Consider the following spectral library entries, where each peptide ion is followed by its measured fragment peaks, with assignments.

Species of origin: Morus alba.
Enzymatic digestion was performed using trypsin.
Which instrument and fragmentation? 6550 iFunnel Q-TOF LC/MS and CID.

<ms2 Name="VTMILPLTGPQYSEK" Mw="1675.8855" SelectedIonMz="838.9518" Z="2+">
<mz_array>59.051 70.063 72.080 104.053 115.085 127.084 185.160 201.121 217.133 245.128 269.134 287.153 296.198 312.193 314.151 314.213 315.162 332.160 346.176 351.169 363.183 369.206 399.242 417.255 427.225 427.249 445.248 446.259 459.266 495.294 513.316 518.278 528.289 530.339 531.333 540.326 558.328 560.772 567.322 605.218 610.252 617.336 680.611 709.733 738.702 739.427 751.366 768.473 770.878 808.387 811.325 823.720 824.060 827.661 829.933 843.671 845.925 1077.449 1083.542 1084.478 1119.565 1144.574 1232.648 1345.718</mz_array>
<intensity_array>6 12 9 20 13 9 6 15 6 7 7 6 9 7 28 8 8 14 19 13 6 5 6 16 15 10 34 8 15 5 7 5 6 22 5 12 51 10 5 8 5 5 13 5 6 8 15 10 5 14 10 5 11 6 8 7 6 4 8 7 100 7 19 8</intensity_array>
<annotation>"" "Imm-P" "Imm-V" "Imm-M" "" "" "" "b2" "" "" "" "" "" "PLT internal" "b3-H2O" "" "" "b3" "TMI internal" "" "y3" "" "" "a4" "" "" "b4" "" "TMIL internal" "" "" "" "" "a5" "" "b5-H2O" "b5" "" "" "" "" "" "" "" "" "" "y6" "b7" "" "y7" "" "" "" "" "precursor-H2O^2" "" "" "" "" "" "y10" "" "y11" "y12"</annotation>
</ms2>
Match probability: 0.99